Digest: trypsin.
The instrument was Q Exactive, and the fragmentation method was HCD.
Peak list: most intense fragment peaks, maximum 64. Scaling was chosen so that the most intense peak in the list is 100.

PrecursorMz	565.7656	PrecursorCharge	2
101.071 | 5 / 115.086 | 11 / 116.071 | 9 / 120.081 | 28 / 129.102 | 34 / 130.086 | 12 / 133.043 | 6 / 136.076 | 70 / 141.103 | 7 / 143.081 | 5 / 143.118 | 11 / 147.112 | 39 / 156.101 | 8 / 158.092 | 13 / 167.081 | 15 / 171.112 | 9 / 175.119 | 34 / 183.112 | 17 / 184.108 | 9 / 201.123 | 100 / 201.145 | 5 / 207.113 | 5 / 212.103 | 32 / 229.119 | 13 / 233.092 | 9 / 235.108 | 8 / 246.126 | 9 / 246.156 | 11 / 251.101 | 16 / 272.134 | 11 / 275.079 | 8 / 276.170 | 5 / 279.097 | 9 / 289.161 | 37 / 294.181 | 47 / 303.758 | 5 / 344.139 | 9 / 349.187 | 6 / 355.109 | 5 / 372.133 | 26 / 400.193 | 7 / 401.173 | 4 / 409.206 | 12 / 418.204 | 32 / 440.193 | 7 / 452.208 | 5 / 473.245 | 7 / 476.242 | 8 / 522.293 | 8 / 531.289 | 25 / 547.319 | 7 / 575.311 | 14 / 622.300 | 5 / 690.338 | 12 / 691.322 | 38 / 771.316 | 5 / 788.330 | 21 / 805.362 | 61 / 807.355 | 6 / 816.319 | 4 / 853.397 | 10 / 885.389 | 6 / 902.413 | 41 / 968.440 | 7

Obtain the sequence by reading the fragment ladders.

At charge 2+, a precursor m/z of 565.7656 gives a neutral mass of 1129.517 Da.

y series (read from the C-terminus; start 19.018, water plus a proton):
y1 175.119: +156.101 = R
y2 289.161: +114.042 = N
y3 418.204: +129.043 = E
y4 531.289: +113.085 = L/I
y5 691.322: +160.033 = C(+57.02)
y6 805.362: +114.040 = N
y7 902.413: +97.051 = P
Between the last y ion and the whole peptide (MH+): 228.11 = a gap consistent with D + L/I, or E + V, or M + P

These steps get as far as (228.11 Da)PNC(+57.02)LENR, leaving the gaps open. Each L may be isoleucine.

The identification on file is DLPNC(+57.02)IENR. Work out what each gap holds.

The gap of 228.11 is DL, calculated 228.111.
Its calculated mass is 1129.519 Da, and the precursor gives 1129.517.

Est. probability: 99%
Ion assignments:
* 133.043 = imm C(cam)
* 158.092 = y1-NH3
* 175.119 = y1
* 184.108 = internal-PN-CO
* 201.123 = a2
* 212.103 = internal-PN
* 229.119 = b2
* 272.134 = y2-NH3
* 275.079 = internal-NC(+57.02)
* 289.161 = y2
* 372.133 = internal-PNC(+57.02)
* 400.193 = y3-H2O
* 418.204 = y3
* 531.289 = y4
* 691.322 = y5
* 788.330 = y6-NH3
* 805.362 = y6
* 885.389 = y7-NH3
* 902.413 = y7